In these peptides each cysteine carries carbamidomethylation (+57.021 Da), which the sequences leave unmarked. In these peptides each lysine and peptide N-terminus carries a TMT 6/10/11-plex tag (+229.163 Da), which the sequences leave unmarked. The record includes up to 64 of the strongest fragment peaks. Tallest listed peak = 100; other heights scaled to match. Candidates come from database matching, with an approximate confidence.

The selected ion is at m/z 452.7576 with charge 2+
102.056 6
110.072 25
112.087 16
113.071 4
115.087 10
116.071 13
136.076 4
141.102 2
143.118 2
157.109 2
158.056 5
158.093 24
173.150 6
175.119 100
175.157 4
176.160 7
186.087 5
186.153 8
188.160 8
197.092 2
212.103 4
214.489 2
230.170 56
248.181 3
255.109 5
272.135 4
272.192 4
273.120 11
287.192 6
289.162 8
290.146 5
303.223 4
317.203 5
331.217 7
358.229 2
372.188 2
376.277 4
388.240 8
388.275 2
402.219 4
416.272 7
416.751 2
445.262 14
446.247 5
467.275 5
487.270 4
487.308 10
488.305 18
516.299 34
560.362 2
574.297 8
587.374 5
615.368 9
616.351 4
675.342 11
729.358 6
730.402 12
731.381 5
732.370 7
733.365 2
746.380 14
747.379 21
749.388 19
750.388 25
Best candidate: TGGAVDR
Est. probability: 98%
PTMs: only the fixed ones
Intensity explained: 51%
Cleavages seen: 6 of 6
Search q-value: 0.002
Ion assignments: y1 175.119, intact tag 230.170, b4 516.299, y1-NH3 158.093, a4 488.305, immonium R-NH3 112.087, b3 445.262, y2-NH3 273.120, b5 615.368, b2 388.240, y6 574.297, b1 331.217, a5 587.374, internal GGA 186.087, y2 290.146, y2-H2O 272.135, a1 303.223, y3-NH3 372.188, y1-H2O 157.109

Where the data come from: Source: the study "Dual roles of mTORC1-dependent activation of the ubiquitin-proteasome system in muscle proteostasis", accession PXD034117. Organism(s): Mus musculus. Sample conditions: material: skeletal muscle. Digestion enzyme: trypsin. The peptides were measured on Q Exactive HF.